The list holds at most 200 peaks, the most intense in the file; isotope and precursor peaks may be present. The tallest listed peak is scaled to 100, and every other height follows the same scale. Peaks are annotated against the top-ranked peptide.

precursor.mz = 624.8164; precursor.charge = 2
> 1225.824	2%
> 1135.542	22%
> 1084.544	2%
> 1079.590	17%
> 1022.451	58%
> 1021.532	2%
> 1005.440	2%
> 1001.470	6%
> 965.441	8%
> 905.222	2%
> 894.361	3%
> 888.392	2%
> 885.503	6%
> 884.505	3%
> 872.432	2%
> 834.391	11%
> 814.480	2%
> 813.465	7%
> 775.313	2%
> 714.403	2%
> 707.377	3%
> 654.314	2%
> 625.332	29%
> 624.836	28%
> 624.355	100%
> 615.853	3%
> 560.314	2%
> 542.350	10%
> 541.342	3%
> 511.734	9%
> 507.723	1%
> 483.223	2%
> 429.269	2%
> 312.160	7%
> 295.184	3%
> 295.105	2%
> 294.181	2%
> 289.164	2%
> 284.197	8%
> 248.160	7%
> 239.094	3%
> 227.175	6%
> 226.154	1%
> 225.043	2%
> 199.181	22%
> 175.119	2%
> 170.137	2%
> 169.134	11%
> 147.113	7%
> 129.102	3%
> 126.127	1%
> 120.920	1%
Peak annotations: 129.102 (y1-H2O) | 147.113 (y1) | 199.181 (a2) | 227.175 (b2) | 248.160 (y2) | 284.197 (b3) | 483.223 (y8(2+)) | 511.734 (y9(2+)) | 834.391 (y7) | 872.432 (b8) | 965.441 (y8) | 1001.470 (b9) | 1005.440 (y9-NH3) | 1022.451 (y9) | 1135.542 (y10)
ID: LLGMGERDETK
ID confidence: 0.99
Mods: none | Formula: C51H89N15O19S | Bond coverage: 7 of 10 | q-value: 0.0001 | Observed mass: 1247.618 Da | Residues whose order the peaks leave open: G5-D8

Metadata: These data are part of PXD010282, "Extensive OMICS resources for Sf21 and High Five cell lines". Organisms in this study: Spodoptera frugiperda and Trichoplusia ni. Recorded for this sample: strain: High Five; material: cells; extract: tryptic peptides, high pH reversed-phase prefractionated; method: MaxQuant Andromeda peak list, HCD FTMS. The proteins underwent trypsin digestion. Processing: isotope clusters collapsed and converted to charge 1; other peaks left as measured.